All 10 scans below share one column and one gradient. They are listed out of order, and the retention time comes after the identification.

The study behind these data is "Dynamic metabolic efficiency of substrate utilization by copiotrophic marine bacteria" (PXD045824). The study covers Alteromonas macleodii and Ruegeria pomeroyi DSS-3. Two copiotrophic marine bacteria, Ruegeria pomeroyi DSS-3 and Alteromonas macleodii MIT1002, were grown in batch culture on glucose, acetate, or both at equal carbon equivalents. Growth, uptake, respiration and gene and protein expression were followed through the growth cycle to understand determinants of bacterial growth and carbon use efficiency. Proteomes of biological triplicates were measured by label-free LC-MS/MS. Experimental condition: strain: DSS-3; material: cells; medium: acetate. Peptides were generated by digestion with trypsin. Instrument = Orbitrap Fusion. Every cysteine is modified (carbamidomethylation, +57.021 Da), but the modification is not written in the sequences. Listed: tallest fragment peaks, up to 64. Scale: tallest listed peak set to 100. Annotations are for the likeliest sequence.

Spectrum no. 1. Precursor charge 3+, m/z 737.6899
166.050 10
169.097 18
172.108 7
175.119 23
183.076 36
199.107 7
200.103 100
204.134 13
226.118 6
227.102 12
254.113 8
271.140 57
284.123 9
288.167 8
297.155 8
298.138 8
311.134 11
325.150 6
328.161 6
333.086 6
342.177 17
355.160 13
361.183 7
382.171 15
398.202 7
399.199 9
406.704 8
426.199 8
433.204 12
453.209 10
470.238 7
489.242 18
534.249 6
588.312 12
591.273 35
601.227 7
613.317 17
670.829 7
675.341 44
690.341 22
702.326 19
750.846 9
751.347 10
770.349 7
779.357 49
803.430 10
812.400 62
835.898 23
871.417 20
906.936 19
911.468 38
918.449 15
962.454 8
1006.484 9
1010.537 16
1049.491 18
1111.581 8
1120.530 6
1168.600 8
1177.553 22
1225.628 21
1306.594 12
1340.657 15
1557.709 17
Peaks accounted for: y1 +R (175.119); y3 +AD (361.183); y4 +Q (489.242); y5 +V (588.312); y6 +S (675.341); y7 +H (812.400); y7^2+ (406.704); y8 +V (911.468); y9 +V (1010.537); y10 +T (1111.581); y11 +G (1168.600); y12 +G (1225.628); y12^2+ (613.317); y13 +D (1340.657); y13^2+ (670.829); y14^2+ +C (750.846); y15 +G (1557.709); y15^2+ (779.357); y16^2+ +L (835.898); y18^2+ +AA (906.936); y20^2+ +AQ (1006.484); b2 +AQ (200.103); b3 +A (271.140); b4 +Q (399.199); b5 +A (470.238); b9 (871.417); y15-18^2+ (770.349); y19-17^2+ (962.454); b2-17 (183.076); b3-17 (254.113); b4-17 (382.171); b5-17 (453.209); a2 (172.108); internal-QAQ (328.161); internal-GCD (333.086); internal-AQAA (342.177); y14^2+ 13C (751.347)
Possible identities:
1. AQAQAALGCDGGTVVHSVQADR	near certain, 99%
Probable co-eluting peptide: APEGAMDIVGTGGDGK (2+, m/z 737.84): b2 (169.097); y2 (204.134); b3 (298.138); b4 (355.160); b5 (426.199); y5 (433.204); y6 (534.249); y7 (591.273); y8 (690.341); y9 (803.430); y10 (918.449); y11 (1049.491); y12 (1120.530); y13 (1177.553); y14 (1306.594)
tR = 67.2 min

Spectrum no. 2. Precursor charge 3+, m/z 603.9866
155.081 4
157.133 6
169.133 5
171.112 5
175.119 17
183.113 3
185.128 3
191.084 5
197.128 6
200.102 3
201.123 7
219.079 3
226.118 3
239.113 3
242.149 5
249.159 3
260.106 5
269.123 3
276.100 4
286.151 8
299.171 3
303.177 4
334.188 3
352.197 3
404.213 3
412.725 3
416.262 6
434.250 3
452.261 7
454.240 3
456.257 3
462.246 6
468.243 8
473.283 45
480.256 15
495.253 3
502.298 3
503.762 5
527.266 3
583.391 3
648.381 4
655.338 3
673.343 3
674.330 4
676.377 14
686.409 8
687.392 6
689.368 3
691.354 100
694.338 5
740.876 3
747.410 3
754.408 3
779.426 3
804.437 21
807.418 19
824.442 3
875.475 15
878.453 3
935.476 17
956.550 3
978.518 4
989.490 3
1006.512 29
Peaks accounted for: y1 +R (175.119); y2 +Q (303.177); y3 +L (416.262); y4 +G (473.283); y6 +SM (691.354); y7 +I (804.437); y8 +A (875.475); b3 +GAL (242.149); b5 +TH (480.256); b7 +PV (676.377); b8 +M (807.418); b8^2+ (404.213); b9 +Q (935.476); b9^2+ (468.243); b10 +A (1006.512); b10^2+ (503.762); y2-17 (286.151); y4-17 (456.257); y6-18 (673.343); y6-17 (674.330); b5-18 (462.246); b10-17 (989.490); a5 (452.261); a7 (648.381); a8 (779.426); a10 (978.518); internal-AL-28 (157.133); internal-PV-28 (169.133); internal-GL (171.112); internal-IS-18 (183.113); internal-AL (185.128); internal-SM-28 (191.084); internal-PV (197.128); internal-QA (200.102); internal-IS (201.123); internal-SM (219.079); internal-TH (239.113); internal-MQ (260.106); internal-SMG (276.100); internal-GLQ (299.171); internal-HPV (334.188); internal-LTH (352.197); internal-PVMQA (527.266)
Possible identities:
1. GALTHPVMQAISMGLQR	near certain, 99%
tR = 100.9 min

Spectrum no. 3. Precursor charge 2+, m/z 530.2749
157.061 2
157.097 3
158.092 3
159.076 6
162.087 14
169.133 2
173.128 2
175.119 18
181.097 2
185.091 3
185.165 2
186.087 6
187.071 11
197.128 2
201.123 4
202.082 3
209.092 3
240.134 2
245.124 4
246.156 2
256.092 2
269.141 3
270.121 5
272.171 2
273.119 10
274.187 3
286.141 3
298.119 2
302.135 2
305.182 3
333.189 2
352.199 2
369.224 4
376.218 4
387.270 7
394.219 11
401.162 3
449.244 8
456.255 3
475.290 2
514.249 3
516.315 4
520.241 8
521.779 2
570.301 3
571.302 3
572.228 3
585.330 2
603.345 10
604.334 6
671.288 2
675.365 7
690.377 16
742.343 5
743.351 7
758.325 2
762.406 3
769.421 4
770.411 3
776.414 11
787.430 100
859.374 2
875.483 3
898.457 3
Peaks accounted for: y1 +R (175.119); y2 +V (274.187); y3 +L (387.270); y4 +E (516.315); y5 +S (603.345); y6 +S (690.377); y7 +P (787.430); y7^2+ (394.219); b3 +SGQ (273.119); y1-17 (158.092); y5-18 (585.330); y7-18 (769.421); y8-17 (898.457); y8-18^2+ (449.244); b3-17 (256.092); a3 (245.124); internal-PS-28 (157.097); internal-PS (185.091); internal-GQ (186.087); internal-PSSEL (514.249)
Possible identities:
1. SGQPSSELVR	near certain, 99%
Probable co-eluting peptide: QWGDNSPPR (2+, m/z 528.75): y2 (272.171); y3 (369.224); y4 (456.255); y5 (570.301); y7 (742.343)
tR = 43.9 min

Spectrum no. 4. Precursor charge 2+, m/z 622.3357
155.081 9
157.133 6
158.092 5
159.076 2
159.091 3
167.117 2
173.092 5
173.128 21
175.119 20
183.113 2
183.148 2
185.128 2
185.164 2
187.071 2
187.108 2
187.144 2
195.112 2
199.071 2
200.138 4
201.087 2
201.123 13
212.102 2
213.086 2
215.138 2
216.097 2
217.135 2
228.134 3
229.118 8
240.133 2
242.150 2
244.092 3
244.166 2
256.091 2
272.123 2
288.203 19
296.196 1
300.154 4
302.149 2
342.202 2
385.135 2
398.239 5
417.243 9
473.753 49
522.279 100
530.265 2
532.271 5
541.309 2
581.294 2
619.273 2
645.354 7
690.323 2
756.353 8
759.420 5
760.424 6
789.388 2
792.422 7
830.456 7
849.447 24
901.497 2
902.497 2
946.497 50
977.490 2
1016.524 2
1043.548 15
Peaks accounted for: y1 +R (175.119); y2 +L (288.203); y3 +E (417.243); y4 +D (532.271); y5 +L (645.354); y6 +F (792.422); y7 +G (849.447); y8 +P (946.497); y8^2+ (473.753); y9 +P (1043.548); y9^2+ (522.279); b2 +SL (201.123); y1-17 (158.092); b2-18 (183.113); a2 (173.128); internal-PG (155.081); internal-PP-28 (167.117); internal-PP (195.112); internal-LD (229.118); internal-PGF (302.149)
Possible identities:
1. SLPPGFLDELR	near certain, 99%
tR = 107.0 min

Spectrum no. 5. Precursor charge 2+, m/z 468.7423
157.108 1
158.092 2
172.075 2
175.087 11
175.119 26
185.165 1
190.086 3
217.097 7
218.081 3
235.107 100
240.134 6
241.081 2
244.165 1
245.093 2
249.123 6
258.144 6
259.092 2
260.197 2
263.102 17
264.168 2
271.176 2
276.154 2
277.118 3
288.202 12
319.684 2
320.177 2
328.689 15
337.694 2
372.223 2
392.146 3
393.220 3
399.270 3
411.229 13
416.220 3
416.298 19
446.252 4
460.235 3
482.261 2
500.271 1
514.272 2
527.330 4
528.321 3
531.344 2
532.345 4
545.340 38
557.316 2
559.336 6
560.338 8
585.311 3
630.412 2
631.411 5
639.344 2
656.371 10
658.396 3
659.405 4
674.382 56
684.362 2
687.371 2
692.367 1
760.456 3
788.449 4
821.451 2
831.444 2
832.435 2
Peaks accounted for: y1 +R (175.119); y2 +I (288.202); y3 +K (416.298); y4 +E (545.340); y5 +E (674.382); y5^2+ (337.694); y6 +F (821.451); y6^2+ (411.229); b2 +DF (263.102); b3 +E (392.146); y1-18 (157.108); y1-17 (158.092); y2-17 (271.176); y3-17 (399.270); y4-18 (527.330); y4-18^2+ (264.168); y5-18 (656.371); y5-18^2+ (328.689); b2-18 (245.093); a2 (235.107); internal-EK-18 (240.134); internal-EE-18 (241.081); internal-FE-28 (249.123); internal-EK (258.144); internal-EE (259.092); internal-FE (277.118); internal-EEKI (500.271)
Possible identities:
1. DFEEKIR	near certain, 99%
tR = 47.9 min

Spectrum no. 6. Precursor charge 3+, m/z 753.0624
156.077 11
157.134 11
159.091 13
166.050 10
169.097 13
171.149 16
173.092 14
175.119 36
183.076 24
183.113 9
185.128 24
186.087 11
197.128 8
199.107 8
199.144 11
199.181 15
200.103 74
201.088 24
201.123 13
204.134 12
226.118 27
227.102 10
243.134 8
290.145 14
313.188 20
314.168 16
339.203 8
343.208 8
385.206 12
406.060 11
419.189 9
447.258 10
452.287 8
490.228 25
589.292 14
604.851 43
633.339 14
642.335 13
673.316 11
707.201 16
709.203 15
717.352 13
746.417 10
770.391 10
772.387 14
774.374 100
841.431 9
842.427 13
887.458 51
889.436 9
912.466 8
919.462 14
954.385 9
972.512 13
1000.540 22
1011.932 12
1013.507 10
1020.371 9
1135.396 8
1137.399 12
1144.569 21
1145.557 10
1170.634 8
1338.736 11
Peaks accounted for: y1 +R (175.119); y2 +D (290.145); y3 +E (419.189); y4 +A (490.228); y5 +V (589.292); y6 +Q (717.352); y7 +G (774.374); y8 +I (887.458); y9 +L (1000.540); y11 +GL (1170.634); y13 +PA (1338.736); b2 +VV (199.144); b8 (673.316); b9 +V (772.387); b10 +F (919.462); b13 +PAG (1144.569); a2 (171.149); internal-PAG (226.118); internal-PAGL (339.203); internal-PAGLL (452.287)
Possible identities:
1. VVTSGDGGVFPAGLLIGQVAEDR	near certain, 99%
tR = 126.6 min

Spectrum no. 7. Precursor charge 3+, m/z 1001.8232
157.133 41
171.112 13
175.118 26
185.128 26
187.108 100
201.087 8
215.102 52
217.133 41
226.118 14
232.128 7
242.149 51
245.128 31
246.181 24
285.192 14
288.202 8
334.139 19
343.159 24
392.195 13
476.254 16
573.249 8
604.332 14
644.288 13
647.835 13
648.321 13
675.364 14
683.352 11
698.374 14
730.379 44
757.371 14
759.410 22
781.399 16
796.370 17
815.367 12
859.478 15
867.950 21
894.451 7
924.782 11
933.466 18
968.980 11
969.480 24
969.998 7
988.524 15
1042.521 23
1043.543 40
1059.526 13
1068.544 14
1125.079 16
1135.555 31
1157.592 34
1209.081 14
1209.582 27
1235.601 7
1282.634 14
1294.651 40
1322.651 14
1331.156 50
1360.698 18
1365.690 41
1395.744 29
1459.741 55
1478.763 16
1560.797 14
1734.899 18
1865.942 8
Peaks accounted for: y1 +R (175.118); y2 +L (288.202); y7 (759.410); y10 +GNI (1043.543); y11 +N (1157.592); y12 +H (1294.651); y12^2+ (647.835); y13 +A (1365.690); y13^2+ (683.352); y14 +I (1478.763); y18 (1734.899); y18^2+ (867.950); y19 +M (1865.942); y19^2+ (933.466); y20^2+ +A (968.980); y21^2+ +F (1042.521); y23^2+ +GE (1135.555); y24^2+ +F (1209.081); y25^2+ +F (1282.634); y26^2+ +P (1331.156); b2 +DV (215.102); b3 +Q (343.159); y26-17^2+ (1322.651); a2 (187.108); internal-PF-28 (217.133); internal-QP (226.118); internal-PF (245.128); internal-FGE (334.139); internal-PFF (392.195); y20^2+ 13C (969.480); y24^2+ 13C (1209.582)
Possible identities:
1. DVQPFFGEFAMGGAAIAHNGNITNANALR	near certain, 99%
Probable co-eluting peptide: ALGAEDSLIQFEGLTPQM[Oxidation]VEALAKDDVK (3+, m/z 1002.18): b2 (185.128); b3 (242.149); y2 (246.181); y5 (604.332); b7 (644.288); y6 (675.364); b8 (757.371); y8 (859.478); y9 (988.524); y13 (1459.741); y14 (1560.797)
tR = 122.4 min

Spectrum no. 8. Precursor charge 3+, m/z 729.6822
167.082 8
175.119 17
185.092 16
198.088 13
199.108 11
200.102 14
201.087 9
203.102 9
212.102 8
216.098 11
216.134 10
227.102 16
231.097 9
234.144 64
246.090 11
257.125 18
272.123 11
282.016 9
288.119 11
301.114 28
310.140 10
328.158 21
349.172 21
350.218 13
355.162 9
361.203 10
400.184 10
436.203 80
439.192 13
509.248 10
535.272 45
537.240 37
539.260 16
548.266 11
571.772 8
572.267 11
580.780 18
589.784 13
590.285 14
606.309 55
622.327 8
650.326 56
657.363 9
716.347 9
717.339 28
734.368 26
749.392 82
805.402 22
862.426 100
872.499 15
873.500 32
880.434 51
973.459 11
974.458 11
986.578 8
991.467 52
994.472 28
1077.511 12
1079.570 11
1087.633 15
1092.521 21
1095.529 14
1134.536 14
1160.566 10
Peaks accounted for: y2 +SK (234.144); y3 +D (349.172); y4 +S (436.203); y5 +V (535.272); y6 +A (606.309); y7 +Q (734.368); y8 +A (805.402); y9 +G (862.426); y10 +E (991.467); y11 +T (1092.521); b3 +DGQ (301.114); b4 +V (400.184); b5 +H (537.240); b6 +L (650.326); b7 +V (749.392); b8 +M (880.434); b9 +N (994.472); b10 +T (1095.529); b10^2+ (548.266); y2-18 (216.134); y7-17 (717.339); y10-18 (973.459); b10-18 (1077.511); b10-18^2+ (539.260); b11-18^2+ (589.784); a5 (509.248); a6 (622.327); internal-TT-18 (185.092); internal-NT-18 (198.088); internal-AQ (200.102); internal-TT (203.102); internal-NT (216.098); internal-TE (231.097); internal-MN (246.090); internal-GAQ (257.125); internal-TEG (288.119); internal-VHL (350.218); b11-18^2+ 13C (590.285); y10-18 13C (974.458)
Possible identities:
1. DGQVHLVMNTTEGAQAVSDSK	near certain, 99%
tR = 73.3 min

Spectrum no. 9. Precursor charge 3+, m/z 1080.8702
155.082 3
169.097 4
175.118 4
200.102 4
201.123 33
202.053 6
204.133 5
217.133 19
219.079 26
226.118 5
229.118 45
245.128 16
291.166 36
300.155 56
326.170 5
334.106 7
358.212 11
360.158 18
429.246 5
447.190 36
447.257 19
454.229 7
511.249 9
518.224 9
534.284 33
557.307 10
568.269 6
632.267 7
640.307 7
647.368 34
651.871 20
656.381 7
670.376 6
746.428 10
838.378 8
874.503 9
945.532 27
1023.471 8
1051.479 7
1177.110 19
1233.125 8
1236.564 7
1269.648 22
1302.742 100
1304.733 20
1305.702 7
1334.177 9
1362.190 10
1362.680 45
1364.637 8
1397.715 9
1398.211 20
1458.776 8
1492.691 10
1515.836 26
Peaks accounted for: y2 +GK (204.133); y3 +S (291.166); y5 +GV (447.257); y6 +S (534.284); y7 +L (647.368); y8 +V (746.428); y9 +Q (874.503); y10 +A (945.532); y13 +PFL (1302.742); y13^2+ (651.871); y16 +GGV (1515.836); y25^2+ (1177.110); y27^2+ +GQ (1269.648); y30^2+ +GGA (1362.190); y31^2+ +A (1397.715); b2 +DL (229.118); b3 +A (300.155); b4 +M[Oxidation] (447.190); b5 +A (518.224); b7 +GG (632.267); y5-18 (429.246); b5-64 (454.229); b6-64 (511.249); b7-64 (568.269); a2 (201.123); internal-AQ (200.102); internal-PF-28 (217.133); internal-AM[Oxidation] (219.079); internal-PF (245.128); internal-PFL (358.212); internal-PFLAQ (557.307); y31^2+ 13C (1398.211)
Possible identities:
1. DLAM[Oxidation]AGGAGQGGGAETHEVGGVPFLAQVLSGVSGK	near certain, 99%
tR = 133.6 min

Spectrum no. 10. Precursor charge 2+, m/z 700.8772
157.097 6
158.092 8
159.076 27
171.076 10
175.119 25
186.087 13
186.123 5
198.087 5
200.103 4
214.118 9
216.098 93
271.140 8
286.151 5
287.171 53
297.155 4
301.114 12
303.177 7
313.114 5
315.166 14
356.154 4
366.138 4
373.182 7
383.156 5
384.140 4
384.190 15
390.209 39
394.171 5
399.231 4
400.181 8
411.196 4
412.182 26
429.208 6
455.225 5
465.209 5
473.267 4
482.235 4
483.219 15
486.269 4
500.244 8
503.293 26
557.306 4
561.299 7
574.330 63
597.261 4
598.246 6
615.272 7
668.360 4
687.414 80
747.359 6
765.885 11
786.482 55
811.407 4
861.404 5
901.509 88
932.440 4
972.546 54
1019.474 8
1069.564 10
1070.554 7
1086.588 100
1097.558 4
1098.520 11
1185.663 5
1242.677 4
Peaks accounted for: y1 +R (175.119); y2 +Q (303.177); y3 +S (390.209); y4 +L (503.293); y5 +A (574.330); y6 +I (687.414); y7 +V (786.482); y8 +D (901.509); y9 +A (972.546); y10 +N (1086.588); y11 +V (1185.663); y12 +G (1242.677); b2 +TG (159.076); b3 +G (216.098); b4 +V (315.166); b5 +N (429.208); b6 +A (500.244); b7 +D (615.272); y1-17 (158.092); y2-17 (286.151); y3-17 (373.182); y4-17 (486.269); y5-17 (557.306); y10-17 (1069.564); b3-18 (198.087); b4-18 (297.155); b5-18 (411.196); b5-17 (412.182); b6-18 (482.235); b6-17 (483.219); b7-18 (597.261); b7-17 (598.246); a4 (287.171); internal-GV (157.097); internal-NA (186.087); internal-VN-28 (186.123); internal-VN (214.118); internal-GVN (271.140); internal-NAD (301.114); internal-VNAD (400.181)
Possible identities:
1. TGGVNADVIALSQR	near certain, 99%
tR = 79.1 min